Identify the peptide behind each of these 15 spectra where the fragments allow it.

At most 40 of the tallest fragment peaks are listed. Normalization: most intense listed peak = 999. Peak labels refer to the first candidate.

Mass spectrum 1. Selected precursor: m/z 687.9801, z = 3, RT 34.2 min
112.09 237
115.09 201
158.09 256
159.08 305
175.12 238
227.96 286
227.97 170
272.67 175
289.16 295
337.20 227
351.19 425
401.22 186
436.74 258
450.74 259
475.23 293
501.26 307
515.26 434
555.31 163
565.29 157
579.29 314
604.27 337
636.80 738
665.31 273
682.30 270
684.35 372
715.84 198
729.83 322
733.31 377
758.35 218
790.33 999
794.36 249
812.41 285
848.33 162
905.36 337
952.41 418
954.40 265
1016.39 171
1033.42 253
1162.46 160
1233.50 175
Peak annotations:
- y1 +R, 175.12
- y3 +GG, 289.16
- y4 +E[Carbamidomethyl], 475.23
- y5 +E, 604.27
- y6 +E, 733.31
- y7 +G, 790.33
- y8 +D, 905.36
- y9 +Q, 1033.42
- y10 +E, 1162.46
- y11 +A, 1233.50
- b4²⁺, 351.19
- b6²⁺ +QA, 450.74
- b7²⁺ +E, 515.26
- b8²⁺ +Q, 579.29
- b9²⁺ +D, 636.80
- b10²⁺ +G, 665.31
- b11²⁺ +E, 729.83
- b12²⁺ +E, 794.36
- y1-NH3, 158.09
- y9-NH3, 1016.39
- b3-NH3, 555.31
- b4-NH3, 684.35
- b5-NH3, 812.41
- precursor-NH3³⁺, 682.30
- Imm-R-NH3, 112.09
Match: [TMT6plex]-GREEQAEQDGEEE[Carbamidomethyl]GGR (75%)

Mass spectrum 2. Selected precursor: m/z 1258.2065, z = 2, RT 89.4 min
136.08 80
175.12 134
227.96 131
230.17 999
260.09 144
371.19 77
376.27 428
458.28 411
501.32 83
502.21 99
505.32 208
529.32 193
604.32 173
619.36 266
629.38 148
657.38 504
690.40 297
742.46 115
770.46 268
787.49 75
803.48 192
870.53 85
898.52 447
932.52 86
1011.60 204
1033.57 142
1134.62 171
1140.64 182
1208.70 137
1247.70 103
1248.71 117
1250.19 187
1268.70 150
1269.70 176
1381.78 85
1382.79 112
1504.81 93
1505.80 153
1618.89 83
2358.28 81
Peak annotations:
- y1 +K[TMT6plex], 376.27
- y2 +E, 505.32
- y3 +N, 619.36
- y4 +A, 690.40
- y5 +L, 803.48
- y6 +E, 932.52
- y7 +T, 1033.57
- y8 +T, 1134.62
- y9 +L, 1247.70
- y11 +EQ, 1504.81
- b1 +[TMT6plex]-K[Succinyl], 458.28
- b2 +A, 529.32
- b3 +Q, 657.38
- b4 +L, 770.46
- b5 +Q, 898.52
- b6 +I, 1011.60
- b7 +E, 1140.64
- b8 +Q, 1268.70
- b9 +L, 1381.78
- a2, 501.32
- a3, 629.38
- a4, 742.46
- a5, 870.53
- int. QIE, 371.19
- whole tag, 230.17
- y9 13C, 1248.71
- b8 13C, 1269.70
- b9 13C, 1382.79
- y11 13C, 1505.80
Match: [TMT6plex]-K[Succinyl]AQLQIEQLTTELANEK[TMT6plex] (90%)
PTMs: a TMT 6/10/11-plex tag on the N-terminus, succinylation on K1 and a TMT 6/10/11-plex tag on K17 | Precursor error: +1.5 ppm | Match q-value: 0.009

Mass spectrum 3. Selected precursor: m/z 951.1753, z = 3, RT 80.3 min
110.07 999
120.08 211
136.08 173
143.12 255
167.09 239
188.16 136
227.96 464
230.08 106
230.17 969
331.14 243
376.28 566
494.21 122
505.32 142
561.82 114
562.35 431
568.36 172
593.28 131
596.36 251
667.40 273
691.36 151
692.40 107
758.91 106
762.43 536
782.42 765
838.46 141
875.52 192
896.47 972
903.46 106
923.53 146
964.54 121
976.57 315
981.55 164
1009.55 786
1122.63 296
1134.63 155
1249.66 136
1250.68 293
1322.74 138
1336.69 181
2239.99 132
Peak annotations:
- y1 +K[TMT6plex], 376.28
- y2 +W, 562.35
- y4 +AE, 762.43
- y5 +I, 875.52
- y6 +T, 976.57
- y8 +SA, 1134.63
- y9 +D, 1249.66
- y10 +S, 1336.69
- b4, 596.36
- b5 +A, 667.40
- b6 +D, 782.42
- b7 +N, 896.47
- b8 +L, 1009.55
- b9 +I, 1122.63
- b10 +Q, 1250.68
- a4, 568.36
- a8, 981.55
- int. DN, 230.08
- Imm-H, 110.07
- whole tag, 230.17
Match: [TMT6plex]-VN[Ammonia-loss]GIADNLIQAGHSDSATIAEWK[TMT6plex] (70%)

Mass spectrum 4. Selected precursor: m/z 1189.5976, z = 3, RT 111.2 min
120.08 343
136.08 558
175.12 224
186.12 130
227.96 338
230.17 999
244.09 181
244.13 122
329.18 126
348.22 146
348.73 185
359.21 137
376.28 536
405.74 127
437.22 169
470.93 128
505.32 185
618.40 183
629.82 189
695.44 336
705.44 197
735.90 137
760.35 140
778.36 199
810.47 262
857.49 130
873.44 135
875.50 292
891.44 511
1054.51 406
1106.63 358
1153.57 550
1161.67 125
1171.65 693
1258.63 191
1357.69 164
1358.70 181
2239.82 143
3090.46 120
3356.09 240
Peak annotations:
- y1 +K[TMT6plex], 376.28
- y3 +YR, 695.44
- y3²⁺, 348.22
- y4 +D, 810.47
- y4²⁺, 405.74
- y8, 1258.63
- y8²⁺, 629.82
- y9 +V, 1357.69
- y10²⁺ +I, 735.90
- b1 +[TMT6plex]-E, 359.21
- b5, 778.36
- b6 +L, 891.44
- b7 +Y, 1054.51
- b8 +V, 1153.57
- b5-H2O, 760.35
- b6-H2O, 873.44
- int. DQ, 244.09
- int. TIN, 329.18
- Imm-F, 120.08
- Imm-Y, 136.08
- whole tag, 230.17
- y3²⁺ 13C, 348.73
- y9 13C, 1358.70
Match: [TMT6plex]-ETGC[Carbamidomethyl]TLYVIEDQTINEIVGEFDDYRK[TMT6plex] at M+1 (85%)
PTMs: a TMT 6/10/11-plex tag on the N-terminus, carbamidomethylation on C4 and a TMT 6/10/11-plex tag on K26 | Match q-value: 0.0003

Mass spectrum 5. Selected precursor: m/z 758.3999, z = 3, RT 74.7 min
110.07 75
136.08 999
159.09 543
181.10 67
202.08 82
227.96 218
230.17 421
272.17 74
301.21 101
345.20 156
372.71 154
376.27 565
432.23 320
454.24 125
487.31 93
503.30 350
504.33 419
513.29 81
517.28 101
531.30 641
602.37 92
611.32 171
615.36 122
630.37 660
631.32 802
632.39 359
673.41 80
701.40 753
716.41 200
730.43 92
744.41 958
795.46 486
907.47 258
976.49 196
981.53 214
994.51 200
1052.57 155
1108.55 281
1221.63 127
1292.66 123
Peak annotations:
- y1 +K[TMT6plex], 376.27
- y2 +Q, 504.33
- y3 +Q, 632.39
- y4 +Y, 795.46
- y5 +W, 981.53
- y6 +A, 1052.57
- b1 +[TMT6plex]-A, 301.21
- b3 +SE, 517.28
- b4 +N, 631.32
- b5 +I, 744.41
- b6 +Y, 907.47
- b7 +S, 994.51
- b8 +N, 1108.55
- b9 +L, 1221.63
- b10 +A, 1292.66
- y2-NH3, 487.31
- y3-NH3, 615.36
- b7-H2O, 976.49
- a5, 716.41
- int. SN, 202.08
- Imm-Y, 136.08
- Imm-W, 159.09
- whole tag, 230.17
Match: [TMT6plex]-ASENIYSNLAWYQQK[TMT6plex] (75%)

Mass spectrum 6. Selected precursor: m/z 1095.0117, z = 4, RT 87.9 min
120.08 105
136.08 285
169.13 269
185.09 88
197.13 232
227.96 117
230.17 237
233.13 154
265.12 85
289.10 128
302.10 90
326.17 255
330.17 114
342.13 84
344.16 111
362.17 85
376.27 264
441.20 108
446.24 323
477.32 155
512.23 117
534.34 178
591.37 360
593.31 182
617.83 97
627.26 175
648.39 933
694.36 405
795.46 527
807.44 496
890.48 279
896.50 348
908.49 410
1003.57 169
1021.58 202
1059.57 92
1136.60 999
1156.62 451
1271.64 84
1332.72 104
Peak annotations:
- y1 +K[TMT6plex], 376.27
- y2 +T, 477.32
- y3 +G, 534.34
- y4 +G, 591.37
- y5 +G, 648.39
- y6 +F, 795.46
- y7 +T, 896.50
- y8 +Y, 1059.57
- y9 +P, 1156.62
- y10 +D, 1271.64
- b2 +[TMT6plex]-TD, 446.24
- b3 +F, 593.31
- b4 +T, 694.36
- b5 +L, 807.44
- b6 +T, 908.49
- b7 +I, 1021.58
- b8 +D, 1136.60
- b10 +PV, 1332.72
- b6-H2O, 890.48
- b7-H2O, 1003.57
- int. PV-CO, 169.13
- int. PV, 197.13
- int. TY, 265.12
- int. C[Carbamidomethyl]Q, 289.10
- int. ADD, 302.10
- int. IDP, 326.17
- int. TID, 330.17
- int. EDP, 342.13
- int. PYT-H2O, 344.16
- int. PYT, 362.17
- int. DPVE, 441.20
- int. PVEAD, 512.23
- int. PVEADD, 627.26
- Imm-F, 120.08
- Imm-Y, 136.08
- whole tag, 230.17
Match: [TMT6plex]-TDFTLTIDPVEADDAATYYC[Carbamidomethyl]QQNNEDPYTFGGGTK[TMT6plex] at M+1 (90%)
PTMs: a TMT 6/10/11-plex tag on the N-terminus, carbamidomethylation on C20 and a TMT 6/10/11-plex tag on K35 | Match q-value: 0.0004

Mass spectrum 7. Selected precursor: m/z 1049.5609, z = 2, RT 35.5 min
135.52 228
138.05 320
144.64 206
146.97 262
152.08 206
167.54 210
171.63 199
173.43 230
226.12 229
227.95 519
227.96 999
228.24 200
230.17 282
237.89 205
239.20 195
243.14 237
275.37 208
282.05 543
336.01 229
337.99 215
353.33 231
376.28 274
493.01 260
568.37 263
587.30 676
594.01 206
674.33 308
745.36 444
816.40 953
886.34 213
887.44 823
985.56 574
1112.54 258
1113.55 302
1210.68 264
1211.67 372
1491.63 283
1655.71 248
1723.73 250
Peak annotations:
- y1 +K[TMT6plex], 376.28
- y6, 985.56
- y8 +PQ, 1210.68
- b4, 587.30
- b5 +S, 674.33
- b6 +A, 745.36
- b7 +A, 816.40
- b8 +A, 887.44
- b10 +PQ, 1112.54
- whole tag, 230.17
- b10 13C, 1113.55
- y8 13C, 1211.67
Match: [TMT6plex]-GGQDSAAAPQPQQQQK[TMT6plex] at M+1 (90%)
PTMs: a TMT 6/10/11-plex tag on the N-terminus and a TMT 6/10/11-plex tag on K16 | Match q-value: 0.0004 | Protein: Protein argonaute-2 (AGO2, Q9VUQ5)

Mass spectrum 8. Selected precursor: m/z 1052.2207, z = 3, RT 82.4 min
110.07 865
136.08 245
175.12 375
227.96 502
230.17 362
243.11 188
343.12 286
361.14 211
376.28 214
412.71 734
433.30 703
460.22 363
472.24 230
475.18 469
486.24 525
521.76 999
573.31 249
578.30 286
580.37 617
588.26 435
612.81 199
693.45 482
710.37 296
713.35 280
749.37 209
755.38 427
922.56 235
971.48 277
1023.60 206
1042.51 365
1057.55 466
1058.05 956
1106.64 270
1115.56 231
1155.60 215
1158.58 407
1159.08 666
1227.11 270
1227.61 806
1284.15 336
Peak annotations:
- y1 +K[TMT6plex], 376.28
- y2 +G, 433.30
- y3 +F, 580.37
- y4 +L, 693.45
- y6 +TQ, 922.56
- y7 +T, 1023.60
- b2 +[TMT6plex]-DD, 460.22
- b3 +L, 573.31
- b4 +H, 710.37
- b5²⁺ +N, 412.71
- b6 +F, 971.48
- b6²⁺, 486.24
- b7 +A, 1042.51
- b7²⁺, 521.76
- b8 +I, 1155.60
- b8²⁺, 578.30
- y8-CH4SO, 1106.64
- b9-H2O²⁺, 612.81
- b11-H2O²⁺, 713.35
- Imm-H, 110.07
- whole tag, 230.17
Match: [TMT6plex]-DDLHNFAISNSAIEQVM[Oxidation]TTQLFGK[TMT6plex] at M+1 (95%)
PTMs: a TMT 6/10/11-plex tag on the N-terminus, oxidation on M17 and a TMT 6/10/11-plex tag on K24 | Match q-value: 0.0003 | Protein: Chorion peroxidase (Pxt, Q9VEG6)

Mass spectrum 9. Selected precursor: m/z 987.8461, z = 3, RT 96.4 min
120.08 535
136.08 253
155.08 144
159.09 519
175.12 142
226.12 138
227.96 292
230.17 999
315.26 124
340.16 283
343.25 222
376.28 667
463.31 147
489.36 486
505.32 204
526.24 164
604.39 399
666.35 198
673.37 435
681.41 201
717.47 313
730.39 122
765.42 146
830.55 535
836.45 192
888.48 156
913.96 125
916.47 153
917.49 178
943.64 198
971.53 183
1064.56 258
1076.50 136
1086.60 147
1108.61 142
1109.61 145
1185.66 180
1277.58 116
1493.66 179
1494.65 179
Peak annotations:
- y1 +K[TMT6plex], 376.28
- y2 +L, 489.36
- y3 +D, 604.39
- y4 +I, 717.47
- y5 +L, 830.55
- y6 +I, 943.64
- b1 +[TMT6plex]-L, 343.25
- b4 +NTN[Deamidated], 673.37
- b5 +G, 730.39
- b6 +W, 916.47
- b7 +C[Carbamidomethyl], 1076.50
- b10 +GGS, 1277.58
- b12 +SE, 1493.66
- a1, 315.26
- a6, 888.48
- int. PG, 155.08
- int. PGA, 226.12
- int. PGAN, 340.16
- int. PGANW, 526.24
- Imm-W, 159.09
- whole tag, 230.17
- b12 13C, 1494.65
Match: [TMT6plex]-LNTN[Deamidated]GWC[Carbamidomethyl]GGSSEPGANWILIDLK[TMT6plex] (90%); else [TMT6plex]-LN[Deamidated]TNGWC[Carbamidomethyl]GGSSEPGANWILIDLK[TMT6plex] (10%)
Same sequence; the site is what is uncertain.
PTMs: a TMT 6/10/11-plex tag on the N-terminus, deamidation on N4, carbamidomethylation on C7 and a TMT 6/10/11-plex tag on K23 | Precursor error: +1.9 ppm | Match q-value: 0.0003 | Protein: Uninflatable, isoform C (uif, E1JHA6)

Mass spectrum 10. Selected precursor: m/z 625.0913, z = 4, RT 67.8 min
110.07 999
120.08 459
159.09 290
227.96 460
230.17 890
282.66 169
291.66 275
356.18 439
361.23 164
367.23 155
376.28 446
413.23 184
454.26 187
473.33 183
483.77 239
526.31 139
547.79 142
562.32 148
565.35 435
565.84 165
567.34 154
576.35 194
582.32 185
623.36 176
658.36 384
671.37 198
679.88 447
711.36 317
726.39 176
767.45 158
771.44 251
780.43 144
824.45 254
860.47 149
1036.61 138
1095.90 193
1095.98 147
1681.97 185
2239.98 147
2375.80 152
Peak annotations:
- y1 +K[TMT6plex], 376.28
- y7²⁺, 565.84
- y11²⁺, 780.43
- b1 +[TMT6plex]-H, 367.23
- b2 +S, 454.26
- b3 +Q, 582.32
- b3²⁺, 291.66
- b4 +E, 711.36
- b4²⁺, 356.18
- b5 +L, 824.45
- y9-H2O²⁺, 671.37
- b3-H2O²⁺, 282.66
- Imm-H, 110.07
- whole tag, 230.17
Match: [TMT6plex]-HSQELNSINDQ[Deamidated]LENLRK[TMT6plex] (35%); else [TMT6plex]-HSQELNSIN[Deamidated]DQLENLRK[TMT6plex] (20%); else [TMT6plex]-HSQELN[Deamidated]SINDQLENLRK[TMT6plex] (15%); else [TMT6plex]-HSQELNSINDQLEN[Deamidated]LRK[TMT6plex] (10%)
Same sequence; the site is what is uncertain.

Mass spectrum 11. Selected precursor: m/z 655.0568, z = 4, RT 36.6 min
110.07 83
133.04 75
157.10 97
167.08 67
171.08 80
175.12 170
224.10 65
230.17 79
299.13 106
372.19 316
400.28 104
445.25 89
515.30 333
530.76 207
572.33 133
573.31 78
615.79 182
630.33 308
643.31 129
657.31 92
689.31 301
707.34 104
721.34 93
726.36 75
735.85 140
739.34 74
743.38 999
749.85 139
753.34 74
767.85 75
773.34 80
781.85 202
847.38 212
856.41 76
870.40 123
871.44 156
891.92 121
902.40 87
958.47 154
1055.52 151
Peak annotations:
- y1 +R, 175.12
- y4 +NGV, 445.25
- y5 +Q, 573.31
- y6 +G, 630.33
- y7 +P[Oxidation], 743.38
- y7²⁺, 372.19
- y9 +GA, 871.44
- y10 +S, 958.47
- y11 +P, 1055.52
- b2 +[TMT6plex]-GI, 400.28
- b3 +D, 515.30
- b4 +G, 572.33
- b6 +C[Carbamidomethyl]D, 847.38
- b8²⁺ +GR, 530.76
- b10²⁺ +P[Oxidation]G, 615.79
- b11²⁺ +M[Oxidation], 689.31
- b12²⁺ +Q, 753.34
- b13²⁺ +G, 781.85
- b16²⁺ +PSG, 902.40
- y7-NH3, 726.36
- b13-NH3²⁺, 773.34
- int. GV, 157.10
- int. P[Oxidation]G, 171.08
- int. P[Oxidation]GQ, 299.13
- Imm-C(cam), 133.04
- whole tag, 230.17
Match: [TMT6plex]-GIDGC[Carbamidomethyl]DGRP[Oxidation]GM[Oxidation]QGPSGAP[Oxidation]GQNGVR (75%)

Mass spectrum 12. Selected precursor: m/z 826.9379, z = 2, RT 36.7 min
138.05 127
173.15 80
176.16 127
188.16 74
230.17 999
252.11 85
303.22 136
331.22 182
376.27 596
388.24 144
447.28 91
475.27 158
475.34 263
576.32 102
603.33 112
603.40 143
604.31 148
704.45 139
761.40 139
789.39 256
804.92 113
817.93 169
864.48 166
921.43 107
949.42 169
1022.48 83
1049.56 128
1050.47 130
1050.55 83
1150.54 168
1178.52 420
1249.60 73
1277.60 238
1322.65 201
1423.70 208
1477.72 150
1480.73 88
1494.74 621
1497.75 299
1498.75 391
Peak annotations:
- y1 +K[TMT6plex], 376.27
- y2 +V, 475.34
- y3 +Q, 603.40
- y4 +T, 704.45
- y5 +C[Carbamidomethyl], 864.48
- y7 +GQ, 1049.56
- y10 +GSQ[Deamidated], 1322.65
- b1 +[TMT6plex]-T, 331.22
- b2 +G, 388.24
- b3 +S, 475.27
- b4 +Q[Deamidated], 604.31
- b6 +GQ, 789.39
- b7 +C[Carbamidomethyl], 949.42
- b8 +T, 1050.47
- b9 +Q, 1178.52
- b10 +V, 1277.60
- a1, 303.22
- a3, 447.28
- a4, 576.32
- a6, 761.40
- a7, 921.43
- a8, 1022.48
- a9, 1150.54
- a10, 1249.60
- precursor-H2O²⁺, 817.93
- whole tag, 230.17
Match: [TMT6plex]-TGSQ[Deamidated]GQC[Carbamidomethyl]TQVK[TMT6plex] (55%); else [TMT6plex]-TGSQGQ[Deamidated]C[Carbamidomethyl]TQVK[TMT6plex] (45%)
Same sequence; the site is what is uncertain.
Protein: Small ribosomal subunit protein eS28 (RpS28b, Q9W334)

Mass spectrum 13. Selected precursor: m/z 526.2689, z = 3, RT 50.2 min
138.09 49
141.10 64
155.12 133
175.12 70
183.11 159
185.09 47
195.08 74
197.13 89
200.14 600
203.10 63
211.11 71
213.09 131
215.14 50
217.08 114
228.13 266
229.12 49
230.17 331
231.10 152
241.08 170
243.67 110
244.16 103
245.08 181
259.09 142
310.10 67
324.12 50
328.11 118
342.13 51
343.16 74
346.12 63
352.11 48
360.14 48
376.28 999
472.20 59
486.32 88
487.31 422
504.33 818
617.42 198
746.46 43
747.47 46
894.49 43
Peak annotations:
- y1 +K[TMT6plex], 376.28
- y2 +Q, 504.33
- y3 +L, 617.42
- y4 +E, 746.46
- b2 +NL, 228.13
- b3 +D, 343.16
- b4 +E, 472.20
- y2-H2O, 486.32
- y2-NH3, 487.31
- y2-NH3²⁺, 244.16
- b2-NH3, 211.11
- a2, 200.14
- int. ET-CO, 203.10
- int. ET-H2O, 213.09
- int. DE-CO, 217.08
- int. LD, 229.12
- int. ET, 231.10
- int. EE-H2O, 241.08
- int. DE, 245.08
- int. EE, 259.09
- int. DET-H2O, 328.11
- int. ETE-H2O, 342.13
- int. DET, 346.12
- int. ETE, 360.14
- whole tag, 230.17
Match: NLDETEEELQK[TMT6plex] (99%)
PTMs: a TMT 6/10/11-plex tag on K11 | Precursor error: +1.1 ppm | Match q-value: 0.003

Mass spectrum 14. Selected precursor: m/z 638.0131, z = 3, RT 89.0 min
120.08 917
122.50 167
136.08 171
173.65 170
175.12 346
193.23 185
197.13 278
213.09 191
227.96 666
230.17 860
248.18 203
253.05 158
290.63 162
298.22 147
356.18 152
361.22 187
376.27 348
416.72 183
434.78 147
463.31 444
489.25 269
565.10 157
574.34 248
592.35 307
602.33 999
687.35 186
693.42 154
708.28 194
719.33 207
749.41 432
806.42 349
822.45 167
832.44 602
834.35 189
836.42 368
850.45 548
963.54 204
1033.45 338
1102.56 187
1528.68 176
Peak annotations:
- y1 +K[TMT6plex], 376.27
- y2 +S, 463.31
- y3 +E, 592.35
- y5 +DE, 836.42
- b3 +[TMT6plex]-SN[Deamidated]G, 489.25
- b4 +I, 602.33
- b5 +F, 749.41
- b6 +T, 850.45
- b7 +L, 963.54
- y3-H2O, 574.34
- b6-H2O, 832.44
- a6, 822.45
- Imm-F, 120.08
- whole tag, 230.17
Match: [TMT6plex]-SN[Deamidated]GIFTLLDEESK[TMT6plex] (95%)
PTMs: a TMT 6/10/11-plex tag on the N-terminus, deamidation on N2 and a TMT 6/10/11-plex tag on K13 | Precursor error: -3.6 ppm | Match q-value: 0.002 | Protein: Myosin heavy chain 95F (jar, Q01989)

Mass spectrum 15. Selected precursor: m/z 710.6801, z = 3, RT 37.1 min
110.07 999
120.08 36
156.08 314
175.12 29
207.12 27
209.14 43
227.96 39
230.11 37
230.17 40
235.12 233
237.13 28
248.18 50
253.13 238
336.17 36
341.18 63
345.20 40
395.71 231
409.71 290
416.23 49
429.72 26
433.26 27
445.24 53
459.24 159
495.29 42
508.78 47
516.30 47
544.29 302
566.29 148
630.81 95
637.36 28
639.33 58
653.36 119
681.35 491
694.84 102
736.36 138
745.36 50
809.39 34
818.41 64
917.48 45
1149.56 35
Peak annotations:
- y1 +H, 156.08
- y2 +P, 253.13
- b1 +[TMT6plex]-D, 345.20
- b2 +A, 416.23
- b3 +Q, 544.29
- b4 +H, 681.35
- b4²⁺, 341.18
- b5 +H, 818.41
- b5²⁺, 409.71
- b6 +V, 917.48
- b6²⁺, 459.24
- b7²⁺ +V, 508.78
- b8²⁺ +D, 566.29
- b9²⁺ +E, 630.81
- b10²⁺ +Q, 694.84
- b11²⁺ +T, 745.36
- b12²⁺ +Q, 809.39
- y2-H2O, 235.12
- y3-CH4SO, 336.17
- y10-CH4SO, 1149.56
- b11-H2O²⁺, 736.36
- a3, 516.30
- a4, 653.36
- int. HV-CO, 209.14
- int. QT, 230.11
- int. HV, 237.13
- Imm-H, 110.07
- whole tag, 230.17
Match: [TMT6plex]-DAQHHVVDEQTQIM[Oxidation]PH (99%)
PTMs: a TMT 6/10/11-plex tag on the N-terminus and oxidation on M14 | Precursor error: +1.0 ppm | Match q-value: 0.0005 | Protein: BRWD3 (BRWD3, Q9VC96)

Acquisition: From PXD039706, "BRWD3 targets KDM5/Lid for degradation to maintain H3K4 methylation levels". The sample under study is from Drosophila melanogaster. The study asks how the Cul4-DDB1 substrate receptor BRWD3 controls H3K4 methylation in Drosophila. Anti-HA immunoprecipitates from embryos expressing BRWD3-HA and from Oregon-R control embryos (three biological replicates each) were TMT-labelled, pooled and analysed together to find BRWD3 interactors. The sample: material: embryos; time: 18-24 h after egg laying; extract: anti-HA immunoprecipitation; mixed conditions: BRWD3-HA IP and Oregon-R control IP, 3 replicates each. Digest: trypsin. The spectra come from Orbitrap Fusion, and fragmentation was by HCD.